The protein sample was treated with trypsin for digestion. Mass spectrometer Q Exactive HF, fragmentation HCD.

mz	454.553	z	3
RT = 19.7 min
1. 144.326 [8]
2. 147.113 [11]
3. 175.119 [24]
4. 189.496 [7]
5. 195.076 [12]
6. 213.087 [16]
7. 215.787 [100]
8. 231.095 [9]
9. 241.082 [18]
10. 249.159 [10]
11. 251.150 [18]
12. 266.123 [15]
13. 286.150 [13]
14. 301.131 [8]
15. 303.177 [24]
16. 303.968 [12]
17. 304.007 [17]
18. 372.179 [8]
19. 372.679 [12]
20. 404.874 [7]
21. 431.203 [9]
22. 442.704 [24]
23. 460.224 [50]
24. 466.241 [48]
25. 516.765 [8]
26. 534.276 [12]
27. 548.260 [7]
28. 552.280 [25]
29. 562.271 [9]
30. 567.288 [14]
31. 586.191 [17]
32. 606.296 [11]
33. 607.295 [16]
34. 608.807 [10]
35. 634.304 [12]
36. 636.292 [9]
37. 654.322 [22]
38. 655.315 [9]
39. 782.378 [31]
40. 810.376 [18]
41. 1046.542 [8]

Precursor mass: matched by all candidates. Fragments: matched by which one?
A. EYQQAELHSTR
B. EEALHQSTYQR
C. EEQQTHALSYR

Choice B (EEALHQSTYQR).

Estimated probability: 0.99
Fragment matches: 175.119 -> y1, 303.177 -> y2, 466.241 -> y3, 567.288 -> y4, 654.322 -> y5, 782.378 -> y6, 460.224 -> y7++, 516.765 -> y8++, 552.280 -> y9++, 286.150 -> y2-NH3, 241.082 -> b2-H2O, 231.095 -> a2, 251.150 -> LH internal, 266.123 -> HQ internal